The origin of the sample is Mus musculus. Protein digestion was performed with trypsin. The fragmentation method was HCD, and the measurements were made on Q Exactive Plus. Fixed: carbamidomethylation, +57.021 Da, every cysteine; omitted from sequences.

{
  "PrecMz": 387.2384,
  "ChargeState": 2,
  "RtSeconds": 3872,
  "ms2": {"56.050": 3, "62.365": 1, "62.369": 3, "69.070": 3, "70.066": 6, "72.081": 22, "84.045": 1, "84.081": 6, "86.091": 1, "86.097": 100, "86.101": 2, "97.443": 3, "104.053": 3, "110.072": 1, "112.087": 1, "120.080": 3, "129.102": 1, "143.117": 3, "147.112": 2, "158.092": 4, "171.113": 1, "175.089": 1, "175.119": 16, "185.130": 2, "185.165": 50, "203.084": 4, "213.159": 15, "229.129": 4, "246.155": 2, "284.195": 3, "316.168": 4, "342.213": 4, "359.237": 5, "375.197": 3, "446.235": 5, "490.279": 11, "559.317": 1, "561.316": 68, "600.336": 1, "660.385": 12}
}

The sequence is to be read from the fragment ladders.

With a charge of 2+, the precursor at m/z 387.2384 amounts to 772.462 Da as a neutral molecule.

Start at 19.018 (water plus a proton) and follow the y series from the C-terminus:
y1 175.119: +156.101 = R
y2 246.155: +71.036 = A
y3 359.237: +113.082 = L/I
y4 490.279: +131.042 = M
y5 561.316: +71.037 = A
y6 660.385: +99.069 = V
Subtract the last y ion from the whole peptide (MH+): 113.08 = L/I

The b series goes from the N-terminus, and its starting value is a proton (1.007):
b2 213.159: +212.152 = possibly L/I + V
b3 284.195: +71.036 = A

The spectrum is assigned to IVAMIAR, calculated mass 772.463 Da. These steps cannot tell L from I.

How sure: secure, 99%
Annotated peaks: 175.12 y1; 246.16 y2; 359.24 y3; 490.28 y4; 561.32 y5; 660.39 y6; 213.16 b2; 284.20 b3; 158.09 y1-NH3; 229.13 y2-NH3; 342.21 y3-NH3; 185.17 a2; 143.12 internal-VA-CO; 171.11 internal-VA; 175.09 internal-AM-CO; 185.13 internal-IA; 203.08 internal-AM; 316.17 internal-AMI; 72.08 imm(V); 86.10 imm(L/I); 104.05 imm(M); 112.09 imm(R-NH3)
Likely co-fragmented peptide: KDITAALAAER [z=3] - 375.20 y3; 446.24 y4; 559.32 y5; 600.34 b6